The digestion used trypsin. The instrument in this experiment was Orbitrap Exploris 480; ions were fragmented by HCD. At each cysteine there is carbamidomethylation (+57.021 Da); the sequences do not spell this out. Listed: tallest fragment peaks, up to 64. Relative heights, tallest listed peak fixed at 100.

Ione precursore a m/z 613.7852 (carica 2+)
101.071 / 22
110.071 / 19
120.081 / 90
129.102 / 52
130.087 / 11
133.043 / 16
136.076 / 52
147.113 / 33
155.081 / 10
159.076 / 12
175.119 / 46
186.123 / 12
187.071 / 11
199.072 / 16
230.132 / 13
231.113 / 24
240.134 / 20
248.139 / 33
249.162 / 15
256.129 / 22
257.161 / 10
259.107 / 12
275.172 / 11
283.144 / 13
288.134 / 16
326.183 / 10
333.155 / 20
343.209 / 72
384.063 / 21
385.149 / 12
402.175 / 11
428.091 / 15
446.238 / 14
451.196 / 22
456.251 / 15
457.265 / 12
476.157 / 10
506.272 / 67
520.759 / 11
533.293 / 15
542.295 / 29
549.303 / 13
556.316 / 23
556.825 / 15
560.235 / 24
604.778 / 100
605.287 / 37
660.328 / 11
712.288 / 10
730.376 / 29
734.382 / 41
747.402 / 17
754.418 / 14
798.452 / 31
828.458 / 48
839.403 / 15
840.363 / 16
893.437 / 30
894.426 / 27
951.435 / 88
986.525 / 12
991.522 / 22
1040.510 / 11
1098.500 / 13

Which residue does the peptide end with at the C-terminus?
Residue: arginine (R).

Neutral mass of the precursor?
1225.556 Da, from (m/z − 1.00728) × 2.

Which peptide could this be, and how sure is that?
1. QFGCEVYPAR (0.99)

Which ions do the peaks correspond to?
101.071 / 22 a1
110.071 / 19 none
120.081 / 90 F immonium
129.102 / 52 none
130.087 / 11 none
133.043 / 16 C(cam) immonium
136.076 / 52 Y immonium
147.113 / 33 none
155.081 / 10 none
159.076 / 12 none
175.119 / 46 y1
186.123 / 12 none
187.071 / 11 none
199.072 / 16 none
230.132 / 13 none
231.113 / 24 none
240.134 / 20 none
248.139 / 33 a2
249.162 / 15 none
256.129 / 22 none
257.161 / 10 none
259.107 / 12 b2-NH3
275.172 / 11 none
283.144 / 13 none
288.134 / 16 none
326.183 / 10 y3-NH3
333.155 / 20 b3
343.209 / 72 y3
384.063 / 21 none
385.149 / 12 none
402.175 / 11 none
428.091 / 15 none
446.238 / 14 none
451.196 / 22 none
456.251 / 15 none
457.265 / 12 none
476.157 / 10 b4-NH3
506.272 / 67 y4
520.759 / 11 none
533.293 / 15 none
542.295 / 29 none
549.303 / 13 none
556.316 / 23 none
556.825 / 15 none
560.235 / 24 none
604.778 / 100 precursor-H2O++
605.287 / 37 none
660.328 / 11 none
712.288 / 10 none
730.376 / 29 none
734.382 / 41 y6
747.402 / 17 none
754.418 / 14 none
798.452 / 31 none
828.458 / 48 none
839.403 / 15 none
840.363 / 16 none
893.437 / 30 none
894.426 / 27 none
951.435 / 88 y8
986.525 / 12 none
991.522 / 22 none
1040.510 / 11 none
1098.500 / 13 y9

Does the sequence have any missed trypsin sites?
Zero missed sites.

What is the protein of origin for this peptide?
Lipid A acyltransferase (RL2812, Q1MFH2, Rhizobium johnstonii), residues 236 to 245 (shared; other genes: 1).

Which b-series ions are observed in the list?
b3.